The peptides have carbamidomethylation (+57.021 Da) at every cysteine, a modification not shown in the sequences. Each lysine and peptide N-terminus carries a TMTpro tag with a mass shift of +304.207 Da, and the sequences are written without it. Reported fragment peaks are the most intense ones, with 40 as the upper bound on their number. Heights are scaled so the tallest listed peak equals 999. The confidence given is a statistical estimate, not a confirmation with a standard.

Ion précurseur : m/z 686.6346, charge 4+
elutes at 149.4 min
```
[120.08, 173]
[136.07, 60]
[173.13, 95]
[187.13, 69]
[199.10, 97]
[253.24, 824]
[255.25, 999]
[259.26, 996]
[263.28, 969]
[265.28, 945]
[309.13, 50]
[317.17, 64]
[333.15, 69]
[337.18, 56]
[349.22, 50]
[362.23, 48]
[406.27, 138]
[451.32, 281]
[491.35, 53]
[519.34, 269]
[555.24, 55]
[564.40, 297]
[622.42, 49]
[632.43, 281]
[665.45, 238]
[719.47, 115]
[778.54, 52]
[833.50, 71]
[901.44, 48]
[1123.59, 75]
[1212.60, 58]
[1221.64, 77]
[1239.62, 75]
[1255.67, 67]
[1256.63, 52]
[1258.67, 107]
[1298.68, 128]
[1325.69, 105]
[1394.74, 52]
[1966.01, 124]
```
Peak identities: {"406.27": "b1", "451.32": "y1", "491.35": "a2", "519.34": "b2", "555.24": "internal PENVD", "564.40": "y2", "632.43": "b3", "665.45": "y3", "719.47": "b4", "778.54": "y4", "833.50": "b5", "1298.68": "b9", "1394.74": "b10-NH3", "1966.01": "b15"}
Peptide candidates:
1) TILSNQTVDIPENVDITLK plus a sodium ion in place of a proton (+21.982 Da), site not determined (very likely)
Observed mass: 2742.509 Da

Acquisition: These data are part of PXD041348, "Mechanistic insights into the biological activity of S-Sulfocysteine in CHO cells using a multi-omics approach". The sample derives from Cricetulus griseus. The sample: run type: fraction series; strain: CHO-K1 GS; material: cells; extract: tryptic peptides, high pH reversed-phase fraction; fraction: fraction 3. Proteins were digested with trypsin. Source instrument: timsTOF Pro.